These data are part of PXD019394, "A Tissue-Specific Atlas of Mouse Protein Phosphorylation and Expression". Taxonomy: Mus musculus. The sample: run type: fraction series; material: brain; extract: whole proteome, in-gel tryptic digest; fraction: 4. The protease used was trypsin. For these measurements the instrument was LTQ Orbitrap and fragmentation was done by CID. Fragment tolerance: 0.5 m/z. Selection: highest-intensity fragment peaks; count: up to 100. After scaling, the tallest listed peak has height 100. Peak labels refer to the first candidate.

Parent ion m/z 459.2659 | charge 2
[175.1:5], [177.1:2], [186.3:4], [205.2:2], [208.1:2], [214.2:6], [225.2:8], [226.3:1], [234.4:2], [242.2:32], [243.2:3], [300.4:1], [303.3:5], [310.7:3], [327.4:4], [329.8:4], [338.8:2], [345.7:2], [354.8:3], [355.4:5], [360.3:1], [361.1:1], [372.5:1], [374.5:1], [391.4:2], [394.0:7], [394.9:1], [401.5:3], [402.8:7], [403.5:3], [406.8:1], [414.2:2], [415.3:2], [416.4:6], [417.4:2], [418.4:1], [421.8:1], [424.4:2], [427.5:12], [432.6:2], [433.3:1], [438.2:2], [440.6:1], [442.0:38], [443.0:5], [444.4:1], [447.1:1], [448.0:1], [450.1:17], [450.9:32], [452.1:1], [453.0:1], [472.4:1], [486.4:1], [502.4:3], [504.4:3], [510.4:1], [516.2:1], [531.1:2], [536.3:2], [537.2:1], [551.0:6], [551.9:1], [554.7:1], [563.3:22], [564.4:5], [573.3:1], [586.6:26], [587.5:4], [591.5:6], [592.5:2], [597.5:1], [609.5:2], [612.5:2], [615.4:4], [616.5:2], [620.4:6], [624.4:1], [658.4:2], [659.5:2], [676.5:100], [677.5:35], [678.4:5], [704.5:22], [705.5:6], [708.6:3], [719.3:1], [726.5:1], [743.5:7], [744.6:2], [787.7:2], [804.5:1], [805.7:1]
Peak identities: y1 = 175.1; y2 = 303.3; y3 = 416.4; y4 = 563.3; y5 = 676.5; y6^2 = 402.8; b2 = 242.2; b3 = 355.4; b4 = 502.4; b5 = 615.4; b6 = 743.5; y5-18 = 658.4; b2-17 = 225.2; a2 = 214.2; a3 = 327.4; precursor-18^2 = 450.1; y3 iso1 = 417.4; y4 iso1 = 564.4; y5 iso1 = 677.5; b6 iso1 = 744.6
Best hit: LQIM[Oxidation]LQR, 99%
Molecular formula: C39H72N12O11S; Calculated monoisotopic mass: 916.5164 Da; Mass error: +0.9 ppm; Cleavages seen: 6 of 6; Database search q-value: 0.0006; Neutral mass: 916.517 Da; Order not shown by the fragments: none